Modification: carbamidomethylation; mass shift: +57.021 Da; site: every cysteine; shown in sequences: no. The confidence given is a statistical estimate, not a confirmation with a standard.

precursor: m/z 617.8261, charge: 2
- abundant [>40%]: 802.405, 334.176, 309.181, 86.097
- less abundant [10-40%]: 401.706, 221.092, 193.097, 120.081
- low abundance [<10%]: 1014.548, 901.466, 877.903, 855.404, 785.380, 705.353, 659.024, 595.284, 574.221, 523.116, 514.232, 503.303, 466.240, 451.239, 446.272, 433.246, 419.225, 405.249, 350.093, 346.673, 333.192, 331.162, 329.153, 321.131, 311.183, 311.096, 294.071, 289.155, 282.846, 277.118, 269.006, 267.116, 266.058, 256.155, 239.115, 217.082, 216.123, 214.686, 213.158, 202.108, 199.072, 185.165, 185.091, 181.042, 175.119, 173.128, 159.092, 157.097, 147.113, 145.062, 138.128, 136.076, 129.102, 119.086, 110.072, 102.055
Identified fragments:
175.119 → y_1
333.192 → y_3
446.272 → y_4
705.353 → y_7
802.405 → y_8
401.706 → y_8(2+)
901.466 → y_9
451.239 → y_9(2+)
1014.548 → y_10
221.092 → b_2
334.176 → b_3
433.246 → b_4
785.380 → y_8-NH3
193.097 → a_2
405.249 → a_4
145.062 → internal-SG
157.097 → internal-PS-CO
185.091 → internal-PS
185.165 → internal-LV-CO
213.158 → internal-LV
86.097 → imm(L/I)
136.076 → imm(Y)
Sequences that fit:
  GYLVPSGDLSAR, probability 99%
Explained intensity: 60%
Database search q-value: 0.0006
Protein match: Latent-transforming growth factor beta-binding protein 4 (Ltbp4, Q8K4G1)
Position in protein: 1282-1293
Protein's organism: Mus musculus
Order taken from the database: G1-Y2, S6-D8, S10-A11

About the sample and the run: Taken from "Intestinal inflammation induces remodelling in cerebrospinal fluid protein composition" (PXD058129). The biological source of the sample is Mus musculus. Experimental condition: material: cerebrospinal fluid; extract: ENRICH-iST bead enrichment. Enzyme used for proteolysis: trypsin. Data were collected on Q Exactive.